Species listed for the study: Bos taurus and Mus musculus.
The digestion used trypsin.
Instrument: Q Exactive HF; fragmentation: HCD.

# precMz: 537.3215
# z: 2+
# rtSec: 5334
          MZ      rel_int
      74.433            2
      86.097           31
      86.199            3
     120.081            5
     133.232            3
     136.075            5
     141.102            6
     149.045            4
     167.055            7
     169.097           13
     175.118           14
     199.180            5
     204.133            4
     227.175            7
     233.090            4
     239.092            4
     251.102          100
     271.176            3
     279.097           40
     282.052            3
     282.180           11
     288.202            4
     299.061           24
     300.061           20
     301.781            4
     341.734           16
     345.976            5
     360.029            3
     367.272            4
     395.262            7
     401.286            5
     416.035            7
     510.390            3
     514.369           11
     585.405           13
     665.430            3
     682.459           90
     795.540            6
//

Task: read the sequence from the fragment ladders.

The precursor ion at m/z 537.3215 carries charge 2+, so its neutral mass is 1072.628 Da.

y series, reading in from the C-terminus, initial value water plus a proton (19.018):
y1 175.118: +156.100 = R
y2 288.202: +113.084 = L/I
y3 401.286: +113.084 = L/I
y4 514.369: +113.083 = L/I
y5 585.405: +71.036 = A
y6 682.459: +97.054 = P
y7 795.540: +113.081 = L/I
What remains between the final y ion and the whole peptide (MH+)? 278.10 = possibly D + Y, or F + M, or M + M(+15.99)

What the steps support is <gap 278.10>LPALLLR; they leave the rest open. Leu and Ile weigh the same, so both are written L.

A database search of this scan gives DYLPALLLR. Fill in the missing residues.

The gap of 278.10 is DY, calculated 278.090.
The peptide's calculated mass is 1072.628 Da.

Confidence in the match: 99%
Ions assigned: {"a2": 251.102, "y6": 682.459, "b2": 279.097, "imm L/I": 86.097, "y6^2": 341.734, "y1": 175.118, "y5": 585.405, "int. PA": 169.097, "int. LPA": 282.180, "y4": 514.369, "int. LL": 227.175, "int. LPAL": 395.262, "int. PA-CO": 141.102, "y7": 795.540, "imm Y": 136.075, "y3": 401.286, "int. LL-CO": 199.180, "y2": 288.202, "y6-NH3": 665.430, "y2-NH3": 271.176}